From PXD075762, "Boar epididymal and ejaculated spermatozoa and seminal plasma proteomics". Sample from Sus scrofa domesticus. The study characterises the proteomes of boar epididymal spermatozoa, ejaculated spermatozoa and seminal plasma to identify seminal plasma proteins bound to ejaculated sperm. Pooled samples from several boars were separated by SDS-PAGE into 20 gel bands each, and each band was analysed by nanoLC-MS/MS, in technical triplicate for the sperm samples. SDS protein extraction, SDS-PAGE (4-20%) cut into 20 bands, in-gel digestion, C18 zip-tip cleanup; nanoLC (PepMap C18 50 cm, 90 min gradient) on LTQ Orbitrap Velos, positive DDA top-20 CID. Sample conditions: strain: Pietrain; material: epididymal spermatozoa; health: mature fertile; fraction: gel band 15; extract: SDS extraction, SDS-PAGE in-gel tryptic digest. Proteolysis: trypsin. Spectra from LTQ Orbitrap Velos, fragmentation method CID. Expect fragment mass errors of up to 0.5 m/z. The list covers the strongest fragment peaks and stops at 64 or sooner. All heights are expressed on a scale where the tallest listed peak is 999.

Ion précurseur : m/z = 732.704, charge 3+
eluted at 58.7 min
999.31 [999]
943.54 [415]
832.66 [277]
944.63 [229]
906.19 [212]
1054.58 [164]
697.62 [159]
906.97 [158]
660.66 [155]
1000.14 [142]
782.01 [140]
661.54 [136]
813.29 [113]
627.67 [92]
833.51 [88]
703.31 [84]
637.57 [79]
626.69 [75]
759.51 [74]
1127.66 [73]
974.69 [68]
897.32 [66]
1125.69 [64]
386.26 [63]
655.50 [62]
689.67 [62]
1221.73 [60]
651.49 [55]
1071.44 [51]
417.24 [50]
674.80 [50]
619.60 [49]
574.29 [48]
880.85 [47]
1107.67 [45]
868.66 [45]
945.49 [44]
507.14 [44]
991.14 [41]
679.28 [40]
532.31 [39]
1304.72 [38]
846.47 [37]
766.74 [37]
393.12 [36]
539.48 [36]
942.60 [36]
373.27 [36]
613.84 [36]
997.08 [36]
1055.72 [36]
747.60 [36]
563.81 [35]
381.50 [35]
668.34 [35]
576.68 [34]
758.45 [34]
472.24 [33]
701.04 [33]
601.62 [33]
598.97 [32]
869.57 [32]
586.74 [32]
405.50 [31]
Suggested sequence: AQWFTIQHIQPSPLQC(cam)NK (99%)
PTMs: carbamidomethylation on C16
Elemental formula: C99H150N28O27S
Calculated monoisotopic mass: 2195.0946 Da
Intensity explained: 49%
Cleavages seen: 9 of 17
Neutral mass: 2195.090 Da
Explained peaks: 386.26: b3 | 532.31: y4-NH3 | 627.67: b10 2+ | 703.31: y17-H2O 3+ | 747.60: b6 | 759.51: y6 | 782.01: y13 2+ | 832.66: y14 2+ | 846.47: y7 | 906.19: y15 2+ | 943.54: y8 | 944.63: y8 isotope | 999.31: y16 2+ | 1107.67: b9-H2O | 1125.69: b9